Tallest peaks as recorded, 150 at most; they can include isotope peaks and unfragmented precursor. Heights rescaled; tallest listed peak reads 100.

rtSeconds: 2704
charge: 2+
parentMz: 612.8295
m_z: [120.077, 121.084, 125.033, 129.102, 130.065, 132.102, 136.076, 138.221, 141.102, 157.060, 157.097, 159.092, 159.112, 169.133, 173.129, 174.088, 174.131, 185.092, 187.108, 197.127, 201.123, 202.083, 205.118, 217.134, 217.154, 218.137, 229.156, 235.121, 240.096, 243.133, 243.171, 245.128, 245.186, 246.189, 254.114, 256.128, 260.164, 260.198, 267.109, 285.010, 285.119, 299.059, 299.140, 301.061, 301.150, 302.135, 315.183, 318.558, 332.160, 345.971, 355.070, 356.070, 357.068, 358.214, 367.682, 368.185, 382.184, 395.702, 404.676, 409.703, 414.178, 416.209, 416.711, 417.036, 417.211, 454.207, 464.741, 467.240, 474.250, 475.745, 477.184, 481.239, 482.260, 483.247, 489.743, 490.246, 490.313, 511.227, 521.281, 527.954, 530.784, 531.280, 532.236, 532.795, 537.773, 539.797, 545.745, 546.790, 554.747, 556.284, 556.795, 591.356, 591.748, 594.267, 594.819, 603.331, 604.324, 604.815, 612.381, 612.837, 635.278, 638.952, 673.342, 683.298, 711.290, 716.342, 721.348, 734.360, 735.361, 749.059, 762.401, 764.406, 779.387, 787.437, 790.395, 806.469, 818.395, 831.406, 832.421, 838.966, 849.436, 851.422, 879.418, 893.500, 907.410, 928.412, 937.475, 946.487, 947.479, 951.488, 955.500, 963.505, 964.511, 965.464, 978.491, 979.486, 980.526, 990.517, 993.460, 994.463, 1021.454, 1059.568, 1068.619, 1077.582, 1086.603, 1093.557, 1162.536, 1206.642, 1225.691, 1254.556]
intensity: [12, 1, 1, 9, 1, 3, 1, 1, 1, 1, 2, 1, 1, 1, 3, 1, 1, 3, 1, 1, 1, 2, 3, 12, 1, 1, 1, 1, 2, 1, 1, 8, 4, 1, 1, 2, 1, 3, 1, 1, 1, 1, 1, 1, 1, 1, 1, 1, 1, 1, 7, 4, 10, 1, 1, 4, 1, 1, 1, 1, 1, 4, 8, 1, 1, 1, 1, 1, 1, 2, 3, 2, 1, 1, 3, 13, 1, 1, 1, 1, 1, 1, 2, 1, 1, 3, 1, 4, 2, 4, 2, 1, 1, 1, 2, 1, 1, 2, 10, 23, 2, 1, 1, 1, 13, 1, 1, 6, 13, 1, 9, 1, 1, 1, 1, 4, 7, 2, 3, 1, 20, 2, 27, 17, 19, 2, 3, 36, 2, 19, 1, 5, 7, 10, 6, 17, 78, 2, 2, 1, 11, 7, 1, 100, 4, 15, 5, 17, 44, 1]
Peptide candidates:
1) FPSSGRFWKL (prob. 99%)
Mods: none
Precursor error: -0.6 ppm
Protein's organism: Homo sapiens
Precursor neutral mass: 1223.644 Da
Order not shown by the fragments: G5-F7
Matched peaks:
132.102 y1
159.092 immonium W
217.134 a2
218.137 a2 isotope
243.171 y2-NH3
245.128 b2
260.198 y2
332.160 b3
482.260 y8-NH3(2+)
530.784 y9-NH3(2+)
604.324 precursor-NH3(2+)
779.387 b7
806.469 y6
893.500 y7
963.505 y8-NH3
965.464 b8
980.526 y8
1059.568 y9-H2O
1077.582 y9
1093.557 b9

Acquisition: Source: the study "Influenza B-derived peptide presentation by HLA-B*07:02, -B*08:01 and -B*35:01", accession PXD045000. The sample under study is from Homo sapiens. Conditions of this sample: strain: C1R.B*07:02; material: B-lymphoblastoid cells; genotype: transfected with HLA-B*07:02; treatment: uninfected; extract: HLA class I peptides immunopurified with W6/32 antibody; fraction: pool 8. Enzyme: none (no digestion step). The peptides were measured on Q Exactive.